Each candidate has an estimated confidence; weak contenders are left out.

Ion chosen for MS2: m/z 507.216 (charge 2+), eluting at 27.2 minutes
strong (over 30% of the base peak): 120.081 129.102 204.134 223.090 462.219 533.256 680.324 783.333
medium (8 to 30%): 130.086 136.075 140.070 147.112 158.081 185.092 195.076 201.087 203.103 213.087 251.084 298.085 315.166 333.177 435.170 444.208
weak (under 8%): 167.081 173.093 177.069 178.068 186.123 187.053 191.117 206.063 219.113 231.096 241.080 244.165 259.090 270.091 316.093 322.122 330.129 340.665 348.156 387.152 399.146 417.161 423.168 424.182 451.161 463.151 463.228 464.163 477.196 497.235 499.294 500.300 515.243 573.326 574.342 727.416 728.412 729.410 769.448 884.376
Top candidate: ETCFAEEGK
Match probability: 99%
Mods: none
Molecular formula: C42H64N10O17S
Calculated monoisotopic mass: 1012.4172 Da
Explained intensity: 76%
Taxon: Homo sapiens
Observed mass: 1012.417 Da
Order not fixed by the main ion series: none
Ion assignments: imm. F (120.081), y(1)-H2O (129.102), y(1)-NH3 (130.086), y(1) (147.112), AE-CO internal (173.093), y(2)-H2O (186.123), FA-CO internal (191.117), AE internal (201.087), a(2) (203.103), y(2) (204.134), b(2)-H2O (213.087), FA internal (219.113), CF-CO internal (223.090), b(2) (231.096), EE-H2O internal (241.080), CF internal (251.084), EE internal (259.090), y(3)-H2O (315.166), b(3)-H2O (316.093), CFA internal (322.122), AEE internal (330.129), y(3) (333.177), y(6)²⁺ (340.665), FAE internal (348.156), AEEG internal (387.152), TCFA internal (423.168), y(4)-H2O (444.208), CFAE internal (451.161), y(4) (462.219), FAEE internal (477.196), y(5)-H2O (515.243), y(5) (533.256), y(6) (680.324), y(7) (783.333), y(8) (884.376)

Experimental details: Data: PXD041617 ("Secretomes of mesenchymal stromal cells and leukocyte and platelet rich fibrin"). Sample source (organism): Homo sapiens. Conditioned media (48 h supplement-free culture or L-PRF), 3 kDa ultrafiltration, BCA assay, 10 µg protein trypsin digested; 0.5 µg peptides on Ultimate 3000 nano-LC with Orbitrap Exploris 480, label-free quantitation. Conditions of this sample: material: L-PRF conditioned medium; extract: conditioned medium, 3 kDa ultrafiltration. Digestion was done with trypsin. Fragmentation mode: HCD.